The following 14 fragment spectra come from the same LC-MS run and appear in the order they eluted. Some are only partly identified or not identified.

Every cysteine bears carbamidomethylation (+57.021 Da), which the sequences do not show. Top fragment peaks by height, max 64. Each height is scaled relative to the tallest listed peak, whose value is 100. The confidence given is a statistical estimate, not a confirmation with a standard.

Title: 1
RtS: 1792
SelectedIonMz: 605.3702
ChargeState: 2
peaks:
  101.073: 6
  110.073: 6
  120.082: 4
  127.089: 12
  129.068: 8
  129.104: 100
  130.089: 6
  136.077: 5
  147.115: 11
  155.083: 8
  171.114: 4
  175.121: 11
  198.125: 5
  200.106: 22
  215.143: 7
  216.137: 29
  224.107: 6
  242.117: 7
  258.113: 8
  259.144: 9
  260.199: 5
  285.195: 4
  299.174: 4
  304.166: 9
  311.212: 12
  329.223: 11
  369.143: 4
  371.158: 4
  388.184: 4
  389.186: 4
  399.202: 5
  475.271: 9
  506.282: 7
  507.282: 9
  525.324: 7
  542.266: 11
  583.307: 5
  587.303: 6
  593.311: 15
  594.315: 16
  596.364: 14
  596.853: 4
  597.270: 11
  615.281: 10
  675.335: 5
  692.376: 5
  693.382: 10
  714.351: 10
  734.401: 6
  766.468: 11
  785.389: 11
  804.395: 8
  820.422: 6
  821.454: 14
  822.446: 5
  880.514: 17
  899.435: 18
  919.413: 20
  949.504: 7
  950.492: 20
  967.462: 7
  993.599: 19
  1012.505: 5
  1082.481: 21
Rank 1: SKLNGLAHQIK via the M+1 peak - 99%
Theoretical neutral mass: 1207.7037 Da; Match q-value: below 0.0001
Fragment assignments: y1-H2O = 129.10, b2 = 216.14, y9 = 993.60, y8 = 880.51, y5 = 596.36, b3-H2O = 311.21, y1 = 147.12, b3 = 329.22, y7 = 766.47, b9²⁺ = 475.27, y4 = 525.32, immonium H = 110.07, immonium Q = 101.07, y1-NH3 = 130.09, b2-H2O = 198.13, y2 = 260.20

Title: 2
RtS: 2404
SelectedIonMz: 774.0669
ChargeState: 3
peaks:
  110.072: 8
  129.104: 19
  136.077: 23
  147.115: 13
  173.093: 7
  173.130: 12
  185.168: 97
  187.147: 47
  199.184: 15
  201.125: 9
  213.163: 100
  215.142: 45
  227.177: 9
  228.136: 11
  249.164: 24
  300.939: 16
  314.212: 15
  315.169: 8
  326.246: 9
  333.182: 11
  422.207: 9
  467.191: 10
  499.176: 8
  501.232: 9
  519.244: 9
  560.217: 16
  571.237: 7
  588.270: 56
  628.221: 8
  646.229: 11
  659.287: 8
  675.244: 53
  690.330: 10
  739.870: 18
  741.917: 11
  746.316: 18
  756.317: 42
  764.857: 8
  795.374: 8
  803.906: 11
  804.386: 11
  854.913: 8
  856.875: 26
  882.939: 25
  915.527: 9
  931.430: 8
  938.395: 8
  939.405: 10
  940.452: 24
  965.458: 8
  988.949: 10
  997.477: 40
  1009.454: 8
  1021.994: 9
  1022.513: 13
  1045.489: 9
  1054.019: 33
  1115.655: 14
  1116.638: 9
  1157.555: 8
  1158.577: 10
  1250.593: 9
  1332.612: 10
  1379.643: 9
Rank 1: VLLNDGTQVELQNTKEDM[Oxidation]QK via the M+1 peak - 99%
Theoretical neutral mass: 2318.1424 Da; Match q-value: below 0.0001
Fragment assignments: b2 = 213.16, a2 = 185.17, y17²⁺ = 997.48, y18²⁺ = 1054.02, y15²⁺ = 882.94, y16²⁺ = 940.45, y1-H2O = 129.10, y12²⁺ = 739.87, y1 = 147.12, y13²⁺ = 803.91, y17-NH3²⁺ = 988.95, y11²⁺ = 690.33, y3 = 422.21, y11 = 1379.64, y18-NH3²⁺ = 1045.49, b3 = 326.25, y10 = 1250.59, y13-NH3²⁺ = 795.37, y16-H2O²⁺ = 931.43, y8 = 1009.45

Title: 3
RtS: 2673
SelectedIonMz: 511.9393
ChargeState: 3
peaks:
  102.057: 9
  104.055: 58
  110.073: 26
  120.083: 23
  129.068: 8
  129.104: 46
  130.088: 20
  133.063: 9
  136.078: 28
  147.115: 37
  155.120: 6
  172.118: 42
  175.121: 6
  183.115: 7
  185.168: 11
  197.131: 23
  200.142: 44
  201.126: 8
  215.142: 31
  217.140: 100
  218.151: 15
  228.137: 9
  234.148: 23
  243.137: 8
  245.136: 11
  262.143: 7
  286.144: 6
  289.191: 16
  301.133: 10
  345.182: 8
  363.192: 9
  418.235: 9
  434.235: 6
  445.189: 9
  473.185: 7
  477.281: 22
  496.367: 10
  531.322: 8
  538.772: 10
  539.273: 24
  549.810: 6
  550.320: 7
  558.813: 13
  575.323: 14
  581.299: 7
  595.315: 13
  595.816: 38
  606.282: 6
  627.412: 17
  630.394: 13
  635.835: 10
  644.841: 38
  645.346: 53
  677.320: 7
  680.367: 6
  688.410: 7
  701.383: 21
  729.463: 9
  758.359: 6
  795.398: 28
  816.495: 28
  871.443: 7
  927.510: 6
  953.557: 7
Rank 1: MLGDYHSVVIEAAK via the M+1 peak - 99%
Theoretical neutral mass: 1531.7705 Da; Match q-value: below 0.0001
Fragment assignments: a2 = 217.14, immonium M = 104.06, y12²⁺ M+1 = 645.35, y1-H2O = 129.10, y2-H2O = 200.14, y12²⁺ = 644.84, y1 = 147.12, internal IE-CO = 215.14, immonium Y = 136.08, y8 = 816.50, immonium H = 110.07, y9²⁺ = 477.28, y13²⁺ = 701.38, y1-NH3 = 130.09, y3 = 289.19, y2 = 218.15, y10²⁺ = 558.81, y6 = 630.39, b2 = 245.14, internal YH = 301.13, y12-H2O²⁺ = 635.84, y7 = 729.46, immonium E = 102.06, y4 = 418.24, internal IE = 243.14, y5 = 531.32, y2-NH3 = 201.13, internal GDYH = 473.19, y9 = 953.56, y10-H2O²⁺ = 549.81, internal LGD = 286.14

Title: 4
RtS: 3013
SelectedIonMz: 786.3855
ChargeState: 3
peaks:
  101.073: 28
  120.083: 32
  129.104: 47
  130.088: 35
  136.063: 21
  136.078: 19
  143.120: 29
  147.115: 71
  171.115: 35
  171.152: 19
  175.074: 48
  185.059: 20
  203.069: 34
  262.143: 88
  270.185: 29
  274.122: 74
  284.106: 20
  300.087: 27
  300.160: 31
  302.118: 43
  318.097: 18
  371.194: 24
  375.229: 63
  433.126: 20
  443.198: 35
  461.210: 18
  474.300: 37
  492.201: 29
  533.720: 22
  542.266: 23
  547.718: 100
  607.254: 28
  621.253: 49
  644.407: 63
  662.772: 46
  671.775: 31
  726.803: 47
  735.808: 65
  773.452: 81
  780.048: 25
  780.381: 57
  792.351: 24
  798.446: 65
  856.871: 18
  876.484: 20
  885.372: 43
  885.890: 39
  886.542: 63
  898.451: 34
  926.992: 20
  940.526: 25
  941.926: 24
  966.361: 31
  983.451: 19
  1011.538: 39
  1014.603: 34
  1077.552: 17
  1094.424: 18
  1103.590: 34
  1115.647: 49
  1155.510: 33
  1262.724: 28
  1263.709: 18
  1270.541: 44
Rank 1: DSDDATHSHQFTQIEGLVIDK via the M+1 peak - 99%
Theoretical neutral mass: 2355.0979 Da; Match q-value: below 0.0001
Fragment assignments: b10²⁺ = 547.72, y2 = 262.14, y7 = 773.45, y1 = 147.12, b13²⁺ = 735.81, y6 = 644.41, y8 = 886.54, y3 = 375.23, precursor-NH3³⁺ = 780.38, b11²⁺ = 621.25, y10 = 1115.65, a2 = 175.07, y1-H2O = 129.10, b13-H2O²⁺ = 726.80, b12-H2O²⁺ = 662.77, y4 = 474.30, y1-NH3 = 130.09, internal GL = 171.12, b2 = 203.07, y9 = 1014.60, immonium F = 120.08, internal IEG = 300.16, b12²⁺ = 671.78, b9 = 966.36, internal GLV = 270.19, internal GL-CO = 143.12, immonium Q = 101.07, y11 = 1262.72, b3-H2O = 300.09, precursor-H2O³⁺ = 780.05, b14²⁺ = 792.35, internal QIE = 371.19, b17²⁺ = 941.93, y16²⁺ = 926.99, b4 = 433.13, b2-H2O = 185.06, b3 = 318.10, b15²⁺ = 856.87, b10 = 1094.42

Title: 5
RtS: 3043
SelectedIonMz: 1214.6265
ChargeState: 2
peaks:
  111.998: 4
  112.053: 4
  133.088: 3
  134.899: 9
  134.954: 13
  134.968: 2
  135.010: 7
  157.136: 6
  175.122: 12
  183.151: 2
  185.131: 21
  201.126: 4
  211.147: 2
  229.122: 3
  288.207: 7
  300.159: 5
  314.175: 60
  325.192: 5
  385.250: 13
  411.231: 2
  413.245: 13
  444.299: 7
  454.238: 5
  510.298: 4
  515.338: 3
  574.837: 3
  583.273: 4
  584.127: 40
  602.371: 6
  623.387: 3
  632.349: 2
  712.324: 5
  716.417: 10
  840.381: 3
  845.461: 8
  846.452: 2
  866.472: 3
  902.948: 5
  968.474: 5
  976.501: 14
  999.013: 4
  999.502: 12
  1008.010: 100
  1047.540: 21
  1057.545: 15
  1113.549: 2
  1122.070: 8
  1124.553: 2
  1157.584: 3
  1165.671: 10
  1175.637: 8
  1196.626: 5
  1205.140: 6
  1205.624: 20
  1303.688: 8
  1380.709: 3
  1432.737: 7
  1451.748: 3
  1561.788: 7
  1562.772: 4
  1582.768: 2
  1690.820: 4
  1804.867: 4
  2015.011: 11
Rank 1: IAEVPLNEEEQKAMENSAGVLR via the M+1 peak - 99%
Theoretical neutral mass: 2426.2111 Da; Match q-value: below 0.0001
Fragment assignments: y18²⁺ = 1008.01, b3 = 314.18, y10 = 1047.54, b2 = 185.13, precursor-NH3²⁺ = 1205.62, y19²⁺ = 1057.55, y9 = 976.50, b4 = 413.25, a4 = 385.25, y18-NH3²⁺ = 999.50, y1 = 175.12, y18 = 2015.01, y7 = 716.42, y12 = 1303.69, y8 = 845.46, y11 = 1175.64, y20²⁺ = 1122.07, y4 = 444.30, y14 = 1561.79, y13 = 1432.74, y2 = 288.21, a2 = 157.14, y6 = 602.37, internal PLN = 325.19, internal AEV = 300.16, internal PLNEEE = 712.32, y16²⁺ = 902.95, internal PLNE = 454.24, y15 = 1690.82, y18-H2O²⁺ = 999.01, y16 = 1804.87, b5 = 510.30, internal EV-CO = 201.13, y5 = 515.34, y21²⁺ = 1157.58, b13 = 1451.75, internal EV = 229.12, b8 = 866.47, b12 = 1380.71, b6 = 623.39, y20-NH3²⁺ = 1113.55, b10 = 1124.55, internal PL-CO = 183.15, internal PL = 211.15

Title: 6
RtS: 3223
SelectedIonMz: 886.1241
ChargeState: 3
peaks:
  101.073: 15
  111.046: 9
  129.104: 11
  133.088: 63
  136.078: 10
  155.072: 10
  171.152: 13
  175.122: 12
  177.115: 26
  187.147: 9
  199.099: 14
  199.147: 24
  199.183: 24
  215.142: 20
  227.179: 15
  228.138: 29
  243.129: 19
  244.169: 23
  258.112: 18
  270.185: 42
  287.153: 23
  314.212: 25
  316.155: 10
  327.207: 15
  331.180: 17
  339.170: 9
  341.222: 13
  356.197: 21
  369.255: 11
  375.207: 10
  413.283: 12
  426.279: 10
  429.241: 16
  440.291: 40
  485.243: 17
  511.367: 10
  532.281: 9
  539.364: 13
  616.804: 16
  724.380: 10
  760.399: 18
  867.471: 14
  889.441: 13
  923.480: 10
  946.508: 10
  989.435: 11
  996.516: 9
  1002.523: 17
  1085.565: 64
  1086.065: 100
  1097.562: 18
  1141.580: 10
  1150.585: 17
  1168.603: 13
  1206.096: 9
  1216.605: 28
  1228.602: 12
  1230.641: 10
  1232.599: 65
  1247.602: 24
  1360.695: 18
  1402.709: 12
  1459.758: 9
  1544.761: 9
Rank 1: LNQEPLDNADVSKEVLEIDEVER via the M+2 peak - 45%; or LNQEPLDN[Deamidated]ADVSKEVLEIDEVER via the M+1 peak - 40%
Deamidation and a 13C precursor both add about 1 Da.
Fragment assignments, taking the likeliest candidate: y19²⁺ M+1 = 1086.07, y19²⁺ = 1085.57, b2 = 228.14, b3 = 356.20, y6 = 760.40, y8 = 1002.52, b4 = 485.24, immonium Q = 101.07, y7 = 889.44, y1 = 175.12, y10 = 1230.64, y20-NH3²⁺ = 1141.58, y4 = 532.28, b3-NH3 = 339.17

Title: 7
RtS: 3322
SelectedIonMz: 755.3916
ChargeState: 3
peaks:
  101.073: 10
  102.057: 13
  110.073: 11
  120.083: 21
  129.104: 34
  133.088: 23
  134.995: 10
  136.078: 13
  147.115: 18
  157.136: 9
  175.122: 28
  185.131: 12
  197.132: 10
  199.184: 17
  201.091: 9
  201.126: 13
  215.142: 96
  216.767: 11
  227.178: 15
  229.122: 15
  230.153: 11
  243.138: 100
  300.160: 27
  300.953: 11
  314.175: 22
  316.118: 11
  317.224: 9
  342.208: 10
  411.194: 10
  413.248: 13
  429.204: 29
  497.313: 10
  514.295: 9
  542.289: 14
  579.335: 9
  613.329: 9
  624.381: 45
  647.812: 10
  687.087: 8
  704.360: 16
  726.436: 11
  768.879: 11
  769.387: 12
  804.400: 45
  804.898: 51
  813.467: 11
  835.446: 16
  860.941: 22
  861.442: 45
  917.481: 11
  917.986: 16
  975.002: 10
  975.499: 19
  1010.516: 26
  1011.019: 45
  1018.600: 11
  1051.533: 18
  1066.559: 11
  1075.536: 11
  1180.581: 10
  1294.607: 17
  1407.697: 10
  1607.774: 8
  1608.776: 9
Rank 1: LEADLIAELNESEQQEFKR via the M+2 peak - 99%
Theoretical neutral mass: 2261.1176 Da; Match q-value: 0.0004
Fragment assignments: b2 = 243.14, a2 = 215.14, y13²⁺ M+1 = 804.90, y13²⁺ = 804.40, y17²⁺ M+1 = 1011.02, y14²⁺ M+1 = 861.44, b4 = 429.20, y1 = 175.12, internal ADL = 300.16, y17²⁺ = 1010.52, b3 = 314.18, y14²⁺ = 860.94, immonium F = 120.08, y16²⁺ M+1 = 975.50, y8 = 1051.53, internal LI-CO = 199.18, y10 = 1294.61, y6 = 835.45, y15²⁺ M+1 = 917.99, y11²⁺ = 704.36, internal DL = 229.12, internal LI = 227.18, b5 = 542.29, internal ADLI = 413.25, internal DL-CO = 201.13, immonium E = 102.06, y12²⁺ M+1 = 769.39, internal IA = 185.13, internal EAD = 316.12, y15²⁺ = 917.48, y12²⁺ = 768.88, y9 = 1180.58, y16²⁺ = 975.00, y10²⁺ = 647.81, immonium Q = 101.07, b4-H2O = 411.19, internal DLI = 342.21, y11 = 1407.70, internal EA = 201.09, y13 M+1 = 1608.78, a5 = 514.30, internal IA-CO = 157.14, y4 = 579.34, y13 = 1607.77

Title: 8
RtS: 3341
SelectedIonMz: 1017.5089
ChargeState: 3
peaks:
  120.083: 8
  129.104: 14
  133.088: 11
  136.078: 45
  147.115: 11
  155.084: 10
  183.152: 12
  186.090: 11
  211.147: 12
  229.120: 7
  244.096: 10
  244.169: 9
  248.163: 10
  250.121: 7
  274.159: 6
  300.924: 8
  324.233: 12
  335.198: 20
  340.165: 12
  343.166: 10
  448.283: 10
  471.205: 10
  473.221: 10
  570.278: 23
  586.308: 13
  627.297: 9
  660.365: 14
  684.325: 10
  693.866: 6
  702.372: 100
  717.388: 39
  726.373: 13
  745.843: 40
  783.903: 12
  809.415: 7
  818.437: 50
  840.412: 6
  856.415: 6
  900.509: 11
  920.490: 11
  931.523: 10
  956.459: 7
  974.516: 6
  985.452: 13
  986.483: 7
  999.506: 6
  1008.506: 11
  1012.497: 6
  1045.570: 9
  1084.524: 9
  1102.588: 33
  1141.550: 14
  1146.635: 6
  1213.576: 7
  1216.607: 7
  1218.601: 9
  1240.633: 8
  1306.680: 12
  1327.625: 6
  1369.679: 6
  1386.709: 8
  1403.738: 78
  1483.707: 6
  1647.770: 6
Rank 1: GVPGGQMVNTAEVENYPGFGNITGPDLSTK via the M+1 peak - 98%
Theoretical neutral mass: 3048.4499 Da; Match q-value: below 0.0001
Fragment assignments: y14²⁺ = 702.37, y14 = 1403.74, y8 = 818.44, immonium Y = 136.08, y7 = 717.39, y11 = 1102.59, internal PGGQMV = 570.28, y3 = 335.20, a2 = 129.10, y6 = 660.37, b12 = 1141.55, b8 = 726.37, internal PGFGNI = 586.31, y15²⁺ = 783.90, internal PGGQ = 340.17, y13 = 1306.68, y1 = 147.12, internal GQ = 186.09, internal QMVN = 473.22, internal VEN = 343.17, internal PGGQM = 471.21, internal PG = 155.08, internal EN = 244.10, y4 = 448.28, y9 = 931.52, y2 = 248.16, y10 = 1045.57, b7 = 627.30, y14-NH3 = 1386.71, immonium F = 120.08, internal EV = 229.12, b11 = 1012.50, b15 = 1483.71, y14-NH3²⁺ = 693.87, b9 = 840.41

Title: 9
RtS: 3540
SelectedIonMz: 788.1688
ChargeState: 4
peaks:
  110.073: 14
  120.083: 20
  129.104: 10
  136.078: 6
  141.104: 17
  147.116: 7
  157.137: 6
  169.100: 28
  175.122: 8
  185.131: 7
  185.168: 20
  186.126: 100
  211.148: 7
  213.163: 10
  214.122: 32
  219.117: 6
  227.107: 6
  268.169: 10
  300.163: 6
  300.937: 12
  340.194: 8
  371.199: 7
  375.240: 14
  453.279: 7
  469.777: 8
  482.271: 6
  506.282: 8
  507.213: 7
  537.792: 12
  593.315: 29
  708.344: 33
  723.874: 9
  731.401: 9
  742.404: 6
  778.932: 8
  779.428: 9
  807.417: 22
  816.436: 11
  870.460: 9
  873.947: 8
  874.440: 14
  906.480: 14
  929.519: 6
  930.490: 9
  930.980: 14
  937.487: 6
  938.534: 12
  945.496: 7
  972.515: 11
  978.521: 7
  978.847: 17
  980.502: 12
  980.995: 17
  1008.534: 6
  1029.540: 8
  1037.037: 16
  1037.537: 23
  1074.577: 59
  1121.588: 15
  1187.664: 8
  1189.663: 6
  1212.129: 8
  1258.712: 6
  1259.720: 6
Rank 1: NVTTTTHTSFLGAGVYTHAIPAVVDSMISR via the M+3 peak - 90%
Theoretical neutral mass: 3145.5866 Da; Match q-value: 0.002
Fragment assignments: a2 = 186.13, y10 = 1074.58, y6 = 708.34, b2 = 214.12, y5 = 593.32, internal PA = 169.10, b20²⁺ M+1 = 1037.54, y7 = 807.42, immonium F = 120.08, internal PA-CO = 141.10, b20²⁺ = 1037.04, immonium H = 110.07, y3 = 375.24, y8 = 906.48, b19²⁺ = 980.50, y10²⁺ = 537.79, y19²⁺ = 972.52, internal PAV = 268.17, y11 = 1187.66, y1 = 175.12, y4 = 506.28, internal AI = 185.13, y28³⁺ = 978.52, internal IP = 211.15, y12 M+1 = 1259.72, internal AI-CO = 157.14, y12 = 1258.71, internal PAVVD = 482.27, immonium Y = 136.08

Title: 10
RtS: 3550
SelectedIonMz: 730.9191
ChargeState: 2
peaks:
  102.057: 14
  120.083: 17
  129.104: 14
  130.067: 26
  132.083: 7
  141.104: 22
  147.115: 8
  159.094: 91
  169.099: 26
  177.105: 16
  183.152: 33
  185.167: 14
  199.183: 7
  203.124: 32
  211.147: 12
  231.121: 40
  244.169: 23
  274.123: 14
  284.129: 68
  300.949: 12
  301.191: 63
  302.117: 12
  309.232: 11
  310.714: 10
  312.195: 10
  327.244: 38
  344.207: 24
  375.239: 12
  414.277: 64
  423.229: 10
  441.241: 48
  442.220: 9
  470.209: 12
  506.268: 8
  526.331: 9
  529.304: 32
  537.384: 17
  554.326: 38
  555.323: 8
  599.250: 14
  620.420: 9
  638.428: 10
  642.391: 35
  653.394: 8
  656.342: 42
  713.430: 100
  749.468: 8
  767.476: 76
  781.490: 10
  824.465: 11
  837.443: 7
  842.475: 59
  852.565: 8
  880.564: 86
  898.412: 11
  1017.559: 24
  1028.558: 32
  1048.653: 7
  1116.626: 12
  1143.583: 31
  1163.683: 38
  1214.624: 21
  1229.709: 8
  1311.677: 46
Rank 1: MVLVGEEVIELTK via the M+1 peak - 70%; or other - 30%
Fragment assignments: a2 = 203.12, y9 = 1017.56, y10 = 1116.63, y1 = 147.12, y11 = 1229.71

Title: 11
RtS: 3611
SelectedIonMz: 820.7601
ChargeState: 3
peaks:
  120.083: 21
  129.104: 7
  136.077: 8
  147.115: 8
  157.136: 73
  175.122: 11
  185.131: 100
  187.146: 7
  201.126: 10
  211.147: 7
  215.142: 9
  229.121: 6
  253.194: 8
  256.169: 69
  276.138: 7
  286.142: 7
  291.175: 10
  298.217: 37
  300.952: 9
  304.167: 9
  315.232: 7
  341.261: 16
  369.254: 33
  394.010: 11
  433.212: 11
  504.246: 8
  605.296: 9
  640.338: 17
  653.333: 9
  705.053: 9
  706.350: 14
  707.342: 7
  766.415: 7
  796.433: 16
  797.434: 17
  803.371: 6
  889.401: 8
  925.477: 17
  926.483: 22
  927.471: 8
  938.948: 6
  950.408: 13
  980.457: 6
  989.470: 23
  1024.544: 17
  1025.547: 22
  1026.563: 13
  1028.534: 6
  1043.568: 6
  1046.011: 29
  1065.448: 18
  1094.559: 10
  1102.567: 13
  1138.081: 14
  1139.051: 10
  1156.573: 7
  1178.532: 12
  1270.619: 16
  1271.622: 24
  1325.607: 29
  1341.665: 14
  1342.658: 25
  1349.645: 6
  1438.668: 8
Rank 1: ALAILTVSDHIFLDEDTTAEER via the M+1 peak - 99%
Theoretical neutral mass: 2458.2227 Da; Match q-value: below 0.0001
Fragment assignments: b2 = 185.13, a2 = 157.14, b3 = 256.17, internal LAI = 298.22, b4 = 369.25, y18²⁺ = 1046.01, y11 = 1325.61, y17²⁺ = 989.47, immonium F = 120.08, y9 = 1065.45, a4 = 341.26, y20²⁺ = 1138.08, y6 = 706.35, y8 = 950.41, y19²⁺ = 1102.57, y10 = 1178.53, y1 = 175.12, y3 = 433.21, internal TV = 201.13, y5 = 605.30, y2 = 304.17, internal LT = 215.14, y15²⁺ = 889.40, y12 = 1438.67, y4 = 504.25, internal LT-CO = 187.15, y16²⁺ = 938.95, internal LD = 229.12, y7-H2O = 803.37, y17-H2O²⁺ = 980.46

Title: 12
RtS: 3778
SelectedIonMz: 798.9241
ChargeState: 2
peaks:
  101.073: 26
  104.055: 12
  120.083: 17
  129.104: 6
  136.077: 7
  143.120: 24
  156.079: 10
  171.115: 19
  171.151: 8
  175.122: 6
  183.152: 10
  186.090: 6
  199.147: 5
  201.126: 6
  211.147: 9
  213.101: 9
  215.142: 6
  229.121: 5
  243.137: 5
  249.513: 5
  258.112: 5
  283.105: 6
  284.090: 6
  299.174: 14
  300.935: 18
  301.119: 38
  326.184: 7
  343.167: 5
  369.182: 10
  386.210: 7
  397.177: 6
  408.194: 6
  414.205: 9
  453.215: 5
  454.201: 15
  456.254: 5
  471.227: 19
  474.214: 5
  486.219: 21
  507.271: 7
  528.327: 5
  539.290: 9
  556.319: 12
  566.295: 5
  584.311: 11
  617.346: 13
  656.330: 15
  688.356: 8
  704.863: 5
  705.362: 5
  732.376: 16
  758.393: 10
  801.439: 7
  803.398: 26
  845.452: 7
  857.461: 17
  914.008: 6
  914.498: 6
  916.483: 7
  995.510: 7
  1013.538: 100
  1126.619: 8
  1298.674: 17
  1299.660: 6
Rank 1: GIQGDIPIFGICLGH - 99%
Theoretical neutral mass: 1595.8130 Da; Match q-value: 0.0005
Fragment assignments: y9 = 1013.54, internal QGD = 301.12, immonium Q = 101.07, y7 = 803.40, a2 = 143.12, y4 = 486.22, b2 = 171.12, b5 = 471.23, immonium F = 120.08, y12 = 1298.67, y6 = 656.33, b5-NH3 = 454.20, b3 = 299.17, a6 = 556.32, b6 = 584.31, y1 = 156.08, internal IP-CO = 183.15, y2 = 213.10, internal IP = 211.15, internal IQGD = 414.21, y10 = 1126.62, internal PIFGIC = 688.36, y3 = 326.18, y8 = 916.48, y9²⁺ = 507.27, internal QG = 186.09, internal DI-CO = 201.13, b5-H2O = 453.22, y13-NH3²⁺ = 705.36, b6-H2O = 566.30, internal DI = 229.12, internal PIFGI = 528.33, y13-H2O²⁺ = 704.86

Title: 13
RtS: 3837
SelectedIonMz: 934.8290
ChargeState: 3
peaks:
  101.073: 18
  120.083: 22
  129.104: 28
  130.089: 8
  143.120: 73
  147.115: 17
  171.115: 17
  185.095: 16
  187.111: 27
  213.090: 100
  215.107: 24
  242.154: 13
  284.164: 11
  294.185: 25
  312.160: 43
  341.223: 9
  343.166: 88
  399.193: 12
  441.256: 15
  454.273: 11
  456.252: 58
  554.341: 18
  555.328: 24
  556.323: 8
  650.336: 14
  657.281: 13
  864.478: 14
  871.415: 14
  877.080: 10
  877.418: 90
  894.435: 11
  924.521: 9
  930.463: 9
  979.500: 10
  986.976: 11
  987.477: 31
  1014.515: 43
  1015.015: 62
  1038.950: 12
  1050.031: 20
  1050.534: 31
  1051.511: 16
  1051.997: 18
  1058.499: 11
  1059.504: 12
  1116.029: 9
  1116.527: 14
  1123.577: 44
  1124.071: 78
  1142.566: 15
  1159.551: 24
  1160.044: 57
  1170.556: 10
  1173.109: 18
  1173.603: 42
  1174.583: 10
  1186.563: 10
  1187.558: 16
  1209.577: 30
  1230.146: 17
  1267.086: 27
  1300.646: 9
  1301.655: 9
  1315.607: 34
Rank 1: DVQLVFAPTTSEEKLYDTLGEFAAR via the M+2 peak - 90%
Theoretical neutral mass: 2799.3967 Da; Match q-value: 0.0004
Fragment assignments: b3 = 343.17, y20²⁺ M+1 = 1124.07, y18²⁺ M+1 = 1015.02, b4 = 456.25, y20²⁺ = 1123.58, y18²⁺ = 1014.52, y21²⁺ M+1 = 1173.60, y19²⁺ M+1 = 1050.53, a2 = 187.11, b2 = 215.11, immonium F = 120.08, y19²⁺ = 1050.03, y21²⁺ = 1173.11, immonium Q = 101.07, y10 = 1142.57, y8 = 864.48, y6 = 650.34, y9 = 979.50, internal VQL = 341.22

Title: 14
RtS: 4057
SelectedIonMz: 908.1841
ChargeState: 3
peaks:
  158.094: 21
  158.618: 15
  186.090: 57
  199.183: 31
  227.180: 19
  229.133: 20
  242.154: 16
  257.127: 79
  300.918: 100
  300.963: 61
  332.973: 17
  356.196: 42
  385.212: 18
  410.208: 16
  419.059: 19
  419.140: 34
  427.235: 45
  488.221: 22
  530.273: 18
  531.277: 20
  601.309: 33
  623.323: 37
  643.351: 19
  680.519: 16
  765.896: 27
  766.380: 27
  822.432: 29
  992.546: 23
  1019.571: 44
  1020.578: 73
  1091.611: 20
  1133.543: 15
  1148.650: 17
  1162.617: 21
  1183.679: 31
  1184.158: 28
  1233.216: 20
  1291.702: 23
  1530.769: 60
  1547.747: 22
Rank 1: NAAVAIQALLLLPEHYSNITEATIR via the M+1 peak - 90%
Theoretical neutral mass: 2720.4861 Da; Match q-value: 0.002
Fragment assignments: b3 = 257.13, y13 = 1530.77, b2 = 186.09, b5 = 427.24, b4 = 356.20, y21²⁺ = 1183.68, y14²⁺ = 822.43, y13²⁺ = 765.90, a2 = 158.09, a3 = 229.13, y22²⁺ = 1233.22, y19²⁺ = 1091.61, b5-NH3 = 410.21, internal AAV = 242.15

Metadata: Sample conditions: material: bacterial cells; medium: meat simulation medium; time: exponential growth phase. Protease: trypsin. MS/MS on Q Exactive HF-X, fragmentation by HCD.